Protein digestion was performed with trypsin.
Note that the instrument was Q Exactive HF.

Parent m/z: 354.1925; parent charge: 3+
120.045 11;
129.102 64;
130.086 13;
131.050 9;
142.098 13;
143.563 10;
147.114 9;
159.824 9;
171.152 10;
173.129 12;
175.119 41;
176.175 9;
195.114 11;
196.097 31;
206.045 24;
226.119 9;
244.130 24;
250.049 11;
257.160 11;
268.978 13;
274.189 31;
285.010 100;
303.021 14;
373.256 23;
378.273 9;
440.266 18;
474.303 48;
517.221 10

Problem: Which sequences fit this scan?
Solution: KDDEVTVVR
ID confidence: confident, 99%
Not ruled out: none

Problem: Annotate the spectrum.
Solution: [(474.303, "y(4)"), (175.119, "y(1)"), (274.189, "y(2)"), (244.130, "b(2)"), (373.256, "y(3)"), (257.160, "y(2)-NH3"), (226.119, "b(2)-H2O")]

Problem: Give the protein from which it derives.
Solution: 60S ribosomal protein L26-1 (Aud_004293, A0A8H3NY48, Aspergillus udagawae), residues 52 to 60; number of other genes with the same peptide: 2.

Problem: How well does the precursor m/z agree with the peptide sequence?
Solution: The error is -0.3 ppm relative to the theoretical m/z of 354.1926.

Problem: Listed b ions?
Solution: b2.

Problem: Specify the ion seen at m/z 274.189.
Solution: The peak at m/z 274.189 is y(2): the last 2 residues (VR), charge 1+.